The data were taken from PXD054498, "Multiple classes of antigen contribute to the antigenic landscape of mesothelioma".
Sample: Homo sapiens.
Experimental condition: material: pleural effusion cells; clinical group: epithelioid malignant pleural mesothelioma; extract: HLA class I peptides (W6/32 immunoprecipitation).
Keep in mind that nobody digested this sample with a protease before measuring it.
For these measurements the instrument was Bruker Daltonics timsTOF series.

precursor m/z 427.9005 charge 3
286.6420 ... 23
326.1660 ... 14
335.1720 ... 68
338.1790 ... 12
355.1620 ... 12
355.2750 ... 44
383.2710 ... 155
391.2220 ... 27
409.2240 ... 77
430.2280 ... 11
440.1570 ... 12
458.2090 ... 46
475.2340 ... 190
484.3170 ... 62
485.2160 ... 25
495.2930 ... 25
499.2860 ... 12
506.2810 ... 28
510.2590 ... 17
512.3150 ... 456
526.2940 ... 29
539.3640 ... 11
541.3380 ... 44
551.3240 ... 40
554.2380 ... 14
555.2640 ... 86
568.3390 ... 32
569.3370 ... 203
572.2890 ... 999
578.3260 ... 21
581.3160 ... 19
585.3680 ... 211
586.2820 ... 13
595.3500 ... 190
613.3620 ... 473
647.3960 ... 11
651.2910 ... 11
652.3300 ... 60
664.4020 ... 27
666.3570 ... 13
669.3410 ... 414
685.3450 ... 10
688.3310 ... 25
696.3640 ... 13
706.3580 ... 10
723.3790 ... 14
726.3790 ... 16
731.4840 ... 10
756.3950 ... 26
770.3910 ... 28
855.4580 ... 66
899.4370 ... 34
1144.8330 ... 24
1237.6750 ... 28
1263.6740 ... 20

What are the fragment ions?
y_2 (338.1790), y_3 (475.2340), y_4 (572.2890), y_4^2 (286.6420), y_5 (669.3410), y_5^2 (335.1720), y_6 (770.3910), y_7 (899.4370), b_3 (383.2710), b_4 (512.3150), b_5 (613.3620), y_3-NH3 (458.2090), y_4-NH3 (555.2640), y_5-NH3 (652.3300), b_4-NH3 (495.2930), b_5-H2O (595.3500), a_3 (355.2750), a_4 (484.3170), a_5 (585.3680), internal PHR (391.2220)

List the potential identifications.
1) RIIETPPHRY [0.99]

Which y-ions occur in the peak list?
y2, y3, y4, y5, y6 and y7.

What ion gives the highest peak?
Identity of m/z 572.2890: y_4 - the last 4 residues (PHRY), charge 1+.

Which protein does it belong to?
Calsyntenin-3 (CLSTN3, Q9BQT9), residues 947 to 956.

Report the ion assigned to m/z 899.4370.
mz=899.4370; ion=y_7; description=the last 7 residues (ETPPHRY), charge 1+